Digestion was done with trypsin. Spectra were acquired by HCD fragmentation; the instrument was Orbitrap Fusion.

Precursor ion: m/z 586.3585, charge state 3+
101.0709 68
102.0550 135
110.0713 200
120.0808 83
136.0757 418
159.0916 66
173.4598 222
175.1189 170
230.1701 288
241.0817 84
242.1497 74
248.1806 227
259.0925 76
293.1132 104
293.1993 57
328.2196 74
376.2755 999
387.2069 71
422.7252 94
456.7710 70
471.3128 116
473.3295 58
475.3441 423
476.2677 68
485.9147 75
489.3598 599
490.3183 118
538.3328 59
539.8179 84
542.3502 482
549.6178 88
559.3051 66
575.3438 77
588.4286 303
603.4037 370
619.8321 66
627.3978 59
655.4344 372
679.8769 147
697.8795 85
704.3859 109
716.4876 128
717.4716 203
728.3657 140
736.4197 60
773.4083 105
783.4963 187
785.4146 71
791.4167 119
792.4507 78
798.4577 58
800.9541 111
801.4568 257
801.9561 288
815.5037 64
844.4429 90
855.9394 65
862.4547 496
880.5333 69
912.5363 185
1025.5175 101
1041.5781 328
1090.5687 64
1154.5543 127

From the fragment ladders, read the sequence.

The 3+ precursor at m/z 586.3585 corresponds to a neutral mass of 1756.054 Da.

y series, reading in from the C-terminus, initial value water plus a proton (19.018):
y1 376.2755: +357.2577 = K(+229.16)
y2 475.3441: +99.0686 = V
y3 603.4037: +128.0596 = Q
y4 716.4876: +113.0839 = L/I
Last y ion to MH+: 1040.57 = unidentified residues

Here is the b series, read from the N-terminus and starting from a proton (1.007):
b2 471.3128: +470.3055 = perhaps L/I + Q, after taking off the terminal +229.16 (order unknown)
b3 542.3502: +71.0374 = A
b4 655.4344: +113.0842 = L/I
b5 783.4963: +128.0619 = Q
b6 912.5363: +129.0400 = E
b7 1041.5781: +129.0418 = E

These steps get as far as (470.3055 Da)ALQEELQVK[+229.1629], leaving the gaps open. Mass does not tell L from I, so L stands for either.

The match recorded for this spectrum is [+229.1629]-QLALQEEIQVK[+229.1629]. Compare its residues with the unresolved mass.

The gap of 470.3055 is [+229.1629]-QL, calculated 470.306.
The whole peptide comes to 1756.050 Da, against 1756.054 measured.

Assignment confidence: firm, 99%
Assigned peaks: 376.2755 (y_1), 475.3441 (y_2), 603.4037 (y_3), 716.4876 (y_4), 471.3128 (b_2), 542.3502 (b_3), 655.4344 (b_4), 783.4963 (b_5), 912.5363 (b_6), 1041.5781 (b_7), 101.0709 (imm. Q), 102.0550 (imm. E), 230.1701 (intact tag)